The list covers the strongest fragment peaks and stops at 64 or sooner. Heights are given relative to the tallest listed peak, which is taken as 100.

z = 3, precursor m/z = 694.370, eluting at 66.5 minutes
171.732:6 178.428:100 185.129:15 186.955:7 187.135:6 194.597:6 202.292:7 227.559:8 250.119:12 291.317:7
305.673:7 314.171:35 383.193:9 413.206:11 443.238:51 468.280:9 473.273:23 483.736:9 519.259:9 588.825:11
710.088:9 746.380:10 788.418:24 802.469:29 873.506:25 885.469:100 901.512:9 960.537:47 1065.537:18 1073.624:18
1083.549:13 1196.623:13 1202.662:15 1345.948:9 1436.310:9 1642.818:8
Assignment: NYQLYKSVSLPSLDPASAK
Match confidence: probable
Mods: none; Elemental formula: C94H149N23O30; Taxon: Homo sapiens; Precursor neutral mass: 2080.088 Da; Residues the ladder does not order: N1-L4, Y5-S9, S12-D14, P15-K19
Fragment matches: 473.27 is y5, 788.42 is y8 +SLD, 885.47 is y9 +P, 443.24 is y9^2+, 519.26 is b4, 1083.55 is b9, 1196.62 is b10 +L, 1065.54 is b9-18, 250.12 is a2, 413.21 is PSLD internal

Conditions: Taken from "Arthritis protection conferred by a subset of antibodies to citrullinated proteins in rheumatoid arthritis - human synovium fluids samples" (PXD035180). organism=Homo sapiens. Proteins were digested with trypsin. The instrument was Orbitrap Fusion Lumos, and the fragmentation method was HCD.